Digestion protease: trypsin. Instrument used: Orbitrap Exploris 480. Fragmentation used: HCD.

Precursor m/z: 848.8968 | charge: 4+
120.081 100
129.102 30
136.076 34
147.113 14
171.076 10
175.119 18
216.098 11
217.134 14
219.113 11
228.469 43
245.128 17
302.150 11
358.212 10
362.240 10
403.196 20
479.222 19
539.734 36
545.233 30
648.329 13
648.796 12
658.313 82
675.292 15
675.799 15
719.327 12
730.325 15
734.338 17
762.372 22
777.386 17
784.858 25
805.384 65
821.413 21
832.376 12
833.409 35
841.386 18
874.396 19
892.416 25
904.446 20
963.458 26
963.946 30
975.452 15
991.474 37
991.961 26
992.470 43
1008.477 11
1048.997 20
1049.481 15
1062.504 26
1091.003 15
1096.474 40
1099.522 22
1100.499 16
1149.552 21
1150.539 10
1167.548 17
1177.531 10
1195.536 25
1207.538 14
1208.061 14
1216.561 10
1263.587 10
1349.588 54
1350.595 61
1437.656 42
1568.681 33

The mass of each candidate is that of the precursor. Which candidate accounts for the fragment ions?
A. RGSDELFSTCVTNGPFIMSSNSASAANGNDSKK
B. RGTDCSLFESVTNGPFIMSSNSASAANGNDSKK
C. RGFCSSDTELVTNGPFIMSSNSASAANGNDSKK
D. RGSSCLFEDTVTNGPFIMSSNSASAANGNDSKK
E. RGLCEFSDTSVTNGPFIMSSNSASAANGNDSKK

The answer is A.

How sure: 0.90
Peak assignments: {"imm. F": 120.081, "y1-H2O+": 129.102, "y1+": 147.113, "internal TN": 216.098, "internal PF-CO": 217.134, "internal PF": 245.128, "y9+++": 302.150, "internal PFI": 358.212, "y3+": 362.240, "b7++": 403.196, "b10-H2O++": 539.734, "b5+": 545.233, "y6+": 648.329, "b12++": 648.796, "b6+": 658.313, "y15++": 719.327, "b14++": 734.338, "y7+": 762.372, "a7+": 777.386, "y16++": 784.858, "b7+": 805.384, "y17-H2O++": 832.376, "y8+": 833.409, "y17++": 841.386, "b8-H2O+": 874.396, "b8+": 892.416, "y9+": 904.446, "y19++": 963.458, "b9-H2O+": 975.452, "y10+": 991.474, "y20++": 991.961, "y20++ iso1": 992.470, "y21++": 1048.997, "y11+": 1062.504, "y22-NH3++": 1091.003, "b10+": 1096.474, "y22++": 1099.522, "y12+": 1149.552, "a11+": 1167.548, "b11-H2O+": 1177.531, "b11+": 1195.536, "y13+": 1263.587, "y15+": 1437.656, "y16+": 1568.681}